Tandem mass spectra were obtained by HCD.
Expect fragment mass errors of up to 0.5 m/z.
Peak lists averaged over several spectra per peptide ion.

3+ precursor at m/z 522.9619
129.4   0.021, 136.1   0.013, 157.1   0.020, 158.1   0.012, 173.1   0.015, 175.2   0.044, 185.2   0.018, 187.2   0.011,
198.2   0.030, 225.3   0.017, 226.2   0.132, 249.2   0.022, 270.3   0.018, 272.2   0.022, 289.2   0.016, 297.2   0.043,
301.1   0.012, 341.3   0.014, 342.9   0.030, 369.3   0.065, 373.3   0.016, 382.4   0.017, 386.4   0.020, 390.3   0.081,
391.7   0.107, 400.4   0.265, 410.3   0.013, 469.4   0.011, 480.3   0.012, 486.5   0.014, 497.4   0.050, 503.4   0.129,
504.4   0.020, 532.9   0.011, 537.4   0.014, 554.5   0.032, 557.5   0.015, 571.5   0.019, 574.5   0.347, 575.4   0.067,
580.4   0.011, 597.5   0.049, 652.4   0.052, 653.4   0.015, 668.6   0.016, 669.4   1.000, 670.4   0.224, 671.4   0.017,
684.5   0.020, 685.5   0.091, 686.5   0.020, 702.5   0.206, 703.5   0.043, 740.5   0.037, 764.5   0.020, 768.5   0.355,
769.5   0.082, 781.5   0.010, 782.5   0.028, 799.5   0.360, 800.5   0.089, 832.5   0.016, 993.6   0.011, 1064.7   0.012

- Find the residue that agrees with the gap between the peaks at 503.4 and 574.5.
  Gap: 71.1 | Match: alanine (A) | Residue mass: 71.0

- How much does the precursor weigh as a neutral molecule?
  M = (m/z − 1.00728) × 3 = 1565.864 Da.

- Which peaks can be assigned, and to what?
  y1 175.2
y3 390.3
y4 503.4
y5 574.5
y6 702.5
y7 799.5
y7^2 400.4
b3 369.3
b4 497.4
b4^2 249.2
b5 554.5
b6 669.4
b7 768.5
b9 993.6
b10 1064.7
y2-NH3 272.2
y6-H2O 684.5
y6-NH3 685.5
y7-NH3 782.5
b6-NH3 652.4
y4 iso1 504.4
y5 iso1 575.4
b6-NH3 iso1 653.4
b6 iso1 670.4
y6-NH3 iso1 686.5
y6 iso1 703.5
b7 iso1 769.5
y7 iso1 800.5

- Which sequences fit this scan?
  1. RIVQGDVPQALTNR: confident, 99%

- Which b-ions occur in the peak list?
  b3, b4, b5, b6, b7, b9 and b10.

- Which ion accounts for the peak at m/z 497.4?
  The signal at m/z 497.4 is annotated b4: the first 4 residues (RIVQ), charge 1+.

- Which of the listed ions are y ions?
  y1, y3, y4, y5, y6 and y7.